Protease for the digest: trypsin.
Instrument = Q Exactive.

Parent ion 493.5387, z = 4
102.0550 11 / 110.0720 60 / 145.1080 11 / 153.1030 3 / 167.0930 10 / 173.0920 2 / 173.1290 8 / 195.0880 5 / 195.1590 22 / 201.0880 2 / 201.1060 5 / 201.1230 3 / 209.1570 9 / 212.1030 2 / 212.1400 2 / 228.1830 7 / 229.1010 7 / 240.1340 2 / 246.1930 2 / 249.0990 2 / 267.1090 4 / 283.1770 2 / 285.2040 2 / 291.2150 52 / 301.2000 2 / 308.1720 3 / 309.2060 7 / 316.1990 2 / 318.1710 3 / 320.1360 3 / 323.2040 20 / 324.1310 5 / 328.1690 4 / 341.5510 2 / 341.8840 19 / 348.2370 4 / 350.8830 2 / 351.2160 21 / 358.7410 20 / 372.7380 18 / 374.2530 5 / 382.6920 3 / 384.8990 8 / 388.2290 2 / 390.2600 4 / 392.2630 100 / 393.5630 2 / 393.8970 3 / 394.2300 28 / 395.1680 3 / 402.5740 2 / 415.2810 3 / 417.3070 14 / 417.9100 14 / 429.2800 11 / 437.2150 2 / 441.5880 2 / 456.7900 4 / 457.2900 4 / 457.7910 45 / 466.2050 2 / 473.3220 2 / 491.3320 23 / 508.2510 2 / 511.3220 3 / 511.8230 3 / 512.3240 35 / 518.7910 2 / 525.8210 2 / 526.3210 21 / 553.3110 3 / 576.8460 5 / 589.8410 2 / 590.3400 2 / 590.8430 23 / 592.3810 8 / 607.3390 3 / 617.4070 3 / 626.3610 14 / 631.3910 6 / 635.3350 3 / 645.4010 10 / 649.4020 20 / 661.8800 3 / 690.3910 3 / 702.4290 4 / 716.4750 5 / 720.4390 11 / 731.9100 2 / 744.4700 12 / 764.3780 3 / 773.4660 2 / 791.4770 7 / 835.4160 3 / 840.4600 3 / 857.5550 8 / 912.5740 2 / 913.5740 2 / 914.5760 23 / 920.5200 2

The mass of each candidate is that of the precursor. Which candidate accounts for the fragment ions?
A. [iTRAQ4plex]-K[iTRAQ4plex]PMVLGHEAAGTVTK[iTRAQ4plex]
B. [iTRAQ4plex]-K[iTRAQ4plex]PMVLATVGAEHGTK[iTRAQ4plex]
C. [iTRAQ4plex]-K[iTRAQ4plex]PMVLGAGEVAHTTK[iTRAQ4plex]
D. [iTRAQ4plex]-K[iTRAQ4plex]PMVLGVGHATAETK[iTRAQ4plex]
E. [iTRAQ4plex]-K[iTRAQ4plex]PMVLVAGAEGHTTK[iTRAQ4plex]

Selected: A, [iTRAQ4plex]-K[iTRAQ4plex]PMVLGHEAAGTVTK[iTRAQ4plex]. Matches among the b and y ions: 27 for A, 10 for B, 12 for C, 12 for D and 10 for E.

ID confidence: firm
Annotation: 392.2630 = y2+; 110.0720 = imm. H; 291.2150 = y1+; 457.7910 = b6++; 394.2300 = b8+++; 914.5760 = b6+; 491.3320 = y3+; 590.8430 = b8++; 526.3210 = b7++; 351.2160 = b7+++; 323.2040 = b3++; 649.4020 = y5+; 372.7380 = b4++; 417.3070 = b1+; 417.9100 = b9+++; 626.3610 = b9++; 744.4700 = b4+; 102.0550 = imm. E; 720.4390 = y6+; 429.2800 = b5++; 145.1080 = cleaved tag; 645.4010 = b3+; 167.0930 = GH-CO internal; 209.1570 = b1++; 592.3810 = y4+; 857.5550 = b5+; 173.1290 = TV-CO internal; 229.1010 = PM internal; 791.4770 = y7+; 631.3910 = y5-H2O+; 195.0880 = GH internal; 716.4750 = a4+; 374.2530 = y2-H2O+; 201.1060 = PM-CO internal; 324.1310 = GHE internal; 328.1690 = PMV internal; 702.4290 = y6-H2O+; 267.1090 = HE internal; 661.8800 = b10++; 635.3350 = PMVLGH internal; 395.1680 = GHEA internal; 690.3910 = b11++; 308.1720 = LGH internal; 617.4070 = a3+; 201.1230 = TV internal; 437.2150 = LGHE internal; 773.4660 = y7-H2O+; 249.0990 = HE-H2O internal; 441.5880 = b10+++; 731.9100 = b12-H2O++; 473.3220 = y3-H2O+; 173.0920 = EA-CO internal; 316.1990 = y5-H2O++; 201.0880 = EA internal; 920.5200 = y8+